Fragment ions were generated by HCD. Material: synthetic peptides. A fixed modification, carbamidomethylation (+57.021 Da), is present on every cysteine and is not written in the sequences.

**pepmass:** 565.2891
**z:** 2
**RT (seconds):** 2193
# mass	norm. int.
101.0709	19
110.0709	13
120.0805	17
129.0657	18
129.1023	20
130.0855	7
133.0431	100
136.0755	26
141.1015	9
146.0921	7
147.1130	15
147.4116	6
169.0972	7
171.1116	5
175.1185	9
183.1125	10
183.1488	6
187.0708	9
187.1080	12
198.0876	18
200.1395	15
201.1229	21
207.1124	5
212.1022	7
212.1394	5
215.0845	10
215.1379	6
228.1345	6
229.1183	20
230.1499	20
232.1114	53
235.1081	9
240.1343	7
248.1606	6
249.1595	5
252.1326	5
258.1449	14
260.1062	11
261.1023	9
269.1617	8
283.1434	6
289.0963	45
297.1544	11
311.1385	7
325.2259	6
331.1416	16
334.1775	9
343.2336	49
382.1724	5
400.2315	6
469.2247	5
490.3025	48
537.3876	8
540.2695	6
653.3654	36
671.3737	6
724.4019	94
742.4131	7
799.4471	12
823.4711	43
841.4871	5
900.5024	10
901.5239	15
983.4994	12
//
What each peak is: {"a2": 101.0709, "F immonium": 120.0805, "b2": 129.0657, "y1-H2O": 129.1023, "y1-NH3": 130.0855, "C(cam) immonium": 133.0431, "Y immonium": 136.0755, "y1": 147.1130, "int. VA": 171.1116, "int. AY-CO": 207.1124, "int. LT": 215.1379, "y2-H2O": 230.1499, "int. CV-CO": 232.1114, "int. AY": 235.1081, "y2": 248.1606, "int. CV": 260.1062, "a3": 261.1023, "int. YF-CO": 283.1434, "b3": 289.0963, "int. YF": 311.1385, "int. ACV": 331.1416, "int. VAY": 334.1775, "y3-H2O": 343.2336, "y4-H2O": 490.3025, "y5-H2O": 653.3654, "y5": 671.3737, "y6-H2O": 724.4019, "y6": 742.4131, "y7-H2O": 823.4711, "y7": 841.4871, "y8-H2O": 983.4994}
Peptide: GACVAYFLTK (prob. 0.99)
Mods: only the fixed ones; Calculated mass: 1128.5638 Da; Explained intensity: 70%; Backbone bonds with an ion: 6 of 9; Observed mass: 1128.564 Da; Residues whose order the peaks leave open: G1-A2, Y6-L8